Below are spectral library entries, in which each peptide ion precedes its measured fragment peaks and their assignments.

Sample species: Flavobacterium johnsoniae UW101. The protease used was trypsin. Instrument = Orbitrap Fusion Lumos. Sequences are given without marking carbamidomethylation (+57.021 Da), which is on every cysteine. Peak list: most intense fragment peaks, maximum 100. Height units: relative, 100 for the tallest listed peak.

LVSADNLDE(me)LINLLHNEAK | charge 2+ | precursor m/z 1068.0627
159.075 11 internal SA
183.112 6
185.164 71 a2
187.107 5 internal VS
200.138 9 y2-H2O
213.159 36 b2
218.149 15 y2
228.133 15 internal NL
230.076 14 internal DN
251.149 6 internal LH
252.108 20 internal HN
259.091 6 internal DE(me)
274.102 18 internal SAD
277.117 6
282.180 16 b3-H2O
300.190 17 b3
301.113 7 internal ADN
315.128 6 internal NEA
329.181 8 y3-H2O
341.217 14 internal LIN
343.124 5
343.160 13 internal DNL
347.191 6 y3
353.217 7 b4-H2O
371.118 7
372.175 13 internal LDE(me)
373.172 6 internal VSAD
381.150 15 internal HNE
388.145 18 internal SADN
420.138 19
441.159 5
444.207 8 y4-NH3
452.187 17 internal HNEA
456.207 12
461.233 41 y4
468.243 5 b5-H2O
470.194 6
473.234 6
478.275 9 internal NLLH
483.218 9
484.202 16
485.259 6 internal LDE(me)L
486.216 7 internal NLDE(me)
486.255 10 b5
494.233 8 internal LHNE
501.228 26
519.206 6
537.266 7
555.274 11
563.256 6
565.265 13
580.279 11 y5-H2O
581.217 7
581.267 13 y5-NH3
583.271 13 b6-NH3
591.359 6
592.316 6
597.286 8
598.291 100 y5
599.230 8
616.255 8
668.358 8
678.351 6
693.364 6 y6-H2O
695.362 7 b7-H2O
696.357 10 b7-NH3
704.333 5
711.374 45 y6
721.359 17
742.286 9
759.312 7
792.393 9
824.458 21 y7
834.442 6
855.370 7
905.472 8
921.476 14 y8-NH3
938.500 67 y8
947.523 5
962.526 8
1034.562 8 y9-NH3
1051.582 52 y9
1062.557 5
1147.639 5 y10-NH3
1161.622 5
1164.664 30 y10
1205.610 8
1227.569 7
1276.660 7
1290.699 9 y11-NH3
1307.722 28 y11
1339.646 6
1340.653 7
1404.743 7 y12-H2O
1405.724 13 y12-NH3
1422.747 52 y12
1535.827 12 y13
1649.865 8 y14
1764.896 7 y15
1922.956 5 y17
Reliability: good, 90%

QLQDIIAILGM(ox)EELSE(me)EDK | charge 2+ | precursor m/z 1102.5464
173.128 7 internal LS-CO
178.209 6
196.143 16
197.127 26
198.086 6
201.122 13 internal LS
214.154 31 a2
224.138 20 b2-H2O
225.122 18 b2-NH3
226.081 6
227.066 5
229.117 8 internal DI
231.096 10 internal SE(me)
242.149 35 b2
244.092 41 internal QD
245.112 6 y2-NH3
262.138 22 y2
284.159 7
298.211 8 internal IIA
310.211 6
311.169 7
312.155 7
313.185 11
326.169 9
339.163 6
340.148 8
342.127 5
342.201 14 internal DII
352.196 15 b3-H2O
353.180 55 b3-NH3
355.232 7 internal AILG
357.175 60 internal LQD
370.207 20 b3
373.171 15 y3-H2O
391.180 12 y3
413.237 13 internal DIIA
422.202 15
425.234 7
426.269 13
440.212 6
442.262 7
451.180 6
452.248 8
453.232 6
463.146 6 internal GM(ox)EE
467.223 78 b4-H2O
468.207 100 b4-NH3
470.259 20 internal LQDI
485.233 35 b4
512.234 10
524.269 7
526.321 8
534.237 20 y4
536.268 7
539.354 6
541.296 15
552.310 8
553.297 23
570.324 12 a5
576.231 15
580.305 22 b5-H2O
581.291 35 b5-NH3
598.318 27 b5
603.260 9 y5-H2O
607.308 5
621.269 69 y5
625.315 8
654.379 9
666.380 8
669.356 8
689.317 6
693.391 12 b6-H2O
694.376 13 b6-NH3
696.353 11
711.400 11 b6
734.353 40 y6
760.355 8
764.426 12 b7-H2O
765.420 8
782.438 14 b7
845.383 8 y7-H2O
863.394 25 y7
877.506 10 b8-H2O
913.528 6
974.427 8 y8-H2O
992.437 19 y8
1075.470 17 y9-CH4SO
1114.478 6
1132.493 78 y10-CH4SO
1139.470 8 y9
1196.491 32 y10
1245.576 57 y11-CH4SO
1309.574 23 y11
1322.671 8
1358.657 27 y12-CH4SO
1422.651 13 y12
1429.695 40 y13-CH4SO
1493.696 18 y13
1542.774 22 y14-CH4SO
1606.774 9 y14
Reliability: good, 90%

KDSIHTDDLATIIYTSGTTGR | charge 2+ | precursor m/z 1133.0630
158.091 7 y1-NH3
175.118 16 y1
197.163 6
218.148 5
221.138 5
226.117 10 b2-H2O
232.139 7 y2
239.112 15 internal HT
244.127 23 b2
249.158 17
251.148 10 internal IH
313.149 6 b3-H2O
316.160 5 y3-NH3
320.170 8 internal SIH-H2O
331.159 10 b3
333.186 8 y3
338.181 15 internal SIH
354.138 9 internal HTD
381.185 11
386.165 6
398.238 10
403.228 9
416.248 29 a4
425.210 5
426.233 8 b4-H2O
444.243 8 b4
451.154 9
453.206 6 internal DSIH
469.165 20 internal HTDD
481.202 5
491.253 8 y5
535.295 12
536.283 5
553.305 44 a5
554.253 14
563.290 22 b5-H2O
564.236 6
578.286 24 y6
581.300 51 b5
582.249 10
635.272 7
653.283 11
654.352 8
662.304 7 y7-NH3
664.337 14 b6-H2O
669.278 7
679.332 38 y7
736.321 6
779.361 8 b7-H2O
782.360 5
797.372 13 b7
824.386 5 y8-H2O
825.367 6 y8-NH3
842.394 75 y8
849.406 9
867.410 9
893.438 5
894.391 10 b8-H2O
902.441 24 y17-H2O 2+
911.446 18 y17 2+
912.400 27 b8
937.463 5 y9-H2O
955.477 74 y9
962.483 5
980.487 6
997.487 10 a9
1002.495 6 y19-H2O 2+
1007.476 8 b9-H2O
1025.483 17 b9
1052.487 5
1068.556 40 y10
1078.510 11 b10-H2O
1096.517 20 b10
1111.543 5
1115.054 7
1115.550 11
1124.058 22 precursor-H2O 2+
1169.606 80 y11
1179.557 9 b11-H2O
1197.571 10 b11
1222.627 7 y12-H2O
1240.642 91 y12
1292.638 13 b12-H2O
1309.697 8
1310.657 18 b12
1353.726 76 y13
1406.722 5
1423.730 9 b13
1424.730 13 b13 M+1
1450.732 7 y14-H2O
1468.750 60 y14
1539.757 5
1565.760 9 y15-H2O
1583.776 68 y15
1640.796 11
1666.811 14 y16-H2O
1667.819 16 y16-H2O M+1
1684.823 100 y16
1803.871 10 y17-H2O
1821.877 45 y17
Reliability: firm, 99%